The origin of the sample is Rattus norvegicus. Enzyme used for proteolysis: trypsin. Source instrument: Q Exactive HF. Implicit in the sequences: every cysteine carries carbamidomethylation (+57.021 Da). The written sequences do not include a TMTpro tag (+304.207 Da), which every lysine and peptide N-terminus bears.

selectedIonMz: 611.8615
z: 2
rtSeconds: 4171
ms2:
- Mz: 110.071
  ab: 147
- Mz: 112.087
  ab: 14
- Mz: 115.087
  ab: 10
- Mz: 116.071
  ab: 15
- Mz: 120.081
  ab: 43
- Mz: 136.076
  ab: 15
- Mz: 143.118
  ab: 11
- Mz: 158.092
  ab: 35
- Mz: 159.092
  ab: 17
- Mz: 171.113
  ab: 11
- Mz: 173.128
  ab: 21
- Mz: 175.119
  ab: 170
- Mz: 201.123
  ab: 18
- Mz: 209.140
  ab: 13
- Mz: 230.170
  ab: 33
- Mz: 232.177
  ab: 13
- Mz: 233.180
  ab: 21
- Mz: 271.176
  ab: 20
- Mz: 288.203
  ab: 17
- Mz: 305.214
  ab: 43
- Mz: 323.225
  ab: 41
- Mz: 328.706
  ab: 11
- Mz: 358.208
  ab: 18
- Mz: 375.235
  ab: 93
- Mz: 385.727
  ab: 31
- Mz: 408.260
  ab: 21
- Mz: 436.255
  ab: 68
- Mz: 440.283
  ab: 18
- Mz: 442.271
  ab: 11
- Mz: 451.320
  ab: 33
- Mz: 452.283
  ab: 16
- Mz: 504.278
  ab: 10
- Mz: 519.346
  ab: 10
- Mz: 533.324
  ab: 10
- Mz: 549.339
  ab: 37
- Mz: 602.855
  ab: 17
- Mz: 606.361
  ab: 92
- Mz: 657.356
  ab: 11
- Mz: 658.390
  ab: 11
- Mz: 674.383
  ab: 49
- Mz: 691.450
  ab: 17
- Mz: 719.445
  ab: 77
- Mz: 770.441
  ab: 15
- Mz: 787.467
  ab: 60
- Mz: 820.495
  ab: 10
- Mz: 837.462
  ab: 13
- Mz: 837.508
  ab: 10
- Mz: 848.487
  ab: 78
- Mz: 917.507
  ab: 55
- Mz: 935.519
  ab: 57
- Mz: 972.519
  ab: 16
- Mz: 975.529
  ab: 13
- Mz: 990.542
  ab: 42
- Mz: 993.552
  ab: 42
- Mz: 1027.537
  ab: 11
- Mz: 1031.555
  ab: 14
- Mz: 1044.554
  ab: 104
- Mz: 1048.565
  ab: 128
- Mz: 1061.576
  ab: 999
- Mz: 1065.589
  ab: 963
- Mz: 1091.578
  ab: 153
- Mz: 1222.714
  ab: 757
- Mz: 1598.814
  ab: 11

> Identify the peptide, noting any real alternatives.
{"MIGLESLR": "99%"}

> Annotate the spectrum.
- 112.087: R-NH3 immonium
- 158.092: y1-NH3+
- 175.119: y1+
- 271.176: y2-NH3+
- 288.203: y2+
- 305.214: intact tag
- 358.208: y3-NH3+
- 375.235: y3+
- 385.727: y7-NH3++
- 408.260: a1+
- 436.255: b1+
- 504.278: y4+
- 549.339: b2+
- 602.855: precursor-H2O++
- 606.361: b3+
- 657.356: y6-NH3+
- 674.383: y6+
- 691.450: a4+
- 719.445: b4+
- 770.441: y7-NH3+
- 787.467: y7+
- 820.495: a5+
- 848.487: b5+
- 917.507: b6-H2O+
- 935.519: b6+
- 1222.714: precursor+

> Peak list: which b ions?
b1, b2, b3, b4, b5 and b6.

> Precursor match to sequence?
The theoretical value, m/z 611.8611, yields a relative error of +0.7 ppm.